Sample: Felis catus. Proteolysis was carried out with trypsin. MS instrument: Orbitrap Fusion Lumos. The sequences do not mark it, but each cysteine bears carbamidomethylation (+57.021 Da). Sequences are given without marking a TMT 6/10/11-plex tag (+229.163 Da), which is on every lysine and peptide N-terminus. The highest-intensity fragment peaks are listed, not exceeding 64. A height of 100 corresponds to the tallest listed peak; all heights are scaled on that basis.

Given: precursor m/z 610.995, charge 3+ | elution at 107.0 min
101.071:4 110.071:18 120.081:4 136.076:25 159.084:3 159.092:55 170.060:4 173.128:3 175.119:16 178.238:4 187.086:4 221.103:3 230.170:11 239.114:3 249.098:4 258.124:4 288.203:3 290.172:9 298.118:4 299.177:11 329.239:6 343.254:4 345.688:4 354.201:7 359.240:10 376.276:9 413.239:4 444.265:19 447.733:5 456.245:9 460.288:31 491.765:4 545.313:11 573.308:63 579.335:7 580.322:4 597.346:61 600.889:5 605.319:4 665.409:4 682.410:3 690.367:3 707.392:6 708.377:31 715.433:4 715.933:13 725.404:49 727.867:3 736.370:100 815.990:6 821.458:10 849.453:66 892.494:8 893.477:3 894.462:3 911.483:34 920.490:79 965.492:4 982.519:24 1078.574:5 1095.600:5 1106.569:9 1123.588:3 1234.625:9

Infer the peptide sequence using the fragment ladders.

A precursor at m/z 610.995 with charge 3+ means a neutral mass of 1829.963 Da.

y series read C-terminus first; origin at water plus a proton (19.018):
y1 175.119: +156.101 = R
y2 288.203: +113.084 = L/I
y3 359.240: +71.037 = A
y4 460.288: +101.048 = T
y5 597.346: +137.058 = H
y6 725.404: +128.058 = Q
y7 911.483: +186.079 = W
y8 982.519: +71.036 = A
y9 1095.600: +113.081 = L/I
What is left from the last y ion to MH+: 735.37 = an unread stretch

b ions: N-terminus first, starting mass one proton (1.007):
b1 329.239: +328.232 = V with the terminal +229.16
b2 444.265: +115.026 = D
b3 573.308: +129.043 = E
b4 736.370: +163.062 = Y
b5 849.453: +113.083 = L/I
b6 920.490: +71.037 = A
b7 1106.569: +186.079 = W
b8 1234.625: +128.056 = Q

Match = VDEYLAWQHTALR, mass (calc.) = 1829.963 Da. Caveat: nothing in these steps tells L from I.

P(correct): 99%
Matched peaks: 175.119 y1 | 288.203 y2 | 359.240 y3 | 460.288 y4 | 597.346 y5 | 299.177 y5++ | 725.404 y6 | 911.483 y7 | 456.245 y7++ | 982.519 y8 | 491.765 y8++ | 1095.600 y9 | 329.239 b1 | 444.265 b2 | 573.308 b3 | 736.370 b4 | 849.453 b5 | 920.490 b6 | 1106.569 b7 | 1234.625 b8 | 579.335 y5-H2O | 580.322 y5-NH3 | 290.172 y5-H2O++ | 707.392 y6-H2O | 708.377 y6-NH3 | 354.201 y6-H2O++ | 893.477 y7-H2O | 894.462 y7-NH3 | 447.733 y7-NH3++ | 965.492 y8-NH3 | 1078.574 y9-NH3 | 727.867 b10-H2O++ | 545.313 a3 | 821.458 a5 | 892.494 a6 | 605.319 p-NH3+++ | 221.103 int. HT-H2O | 239.114 int. HT | 258.124 int. AW | 101.071 imm(Q) | 110.071 imm(H) | 136.076 imm(Y) | 159.092 imm(W) | 230.170 tag ion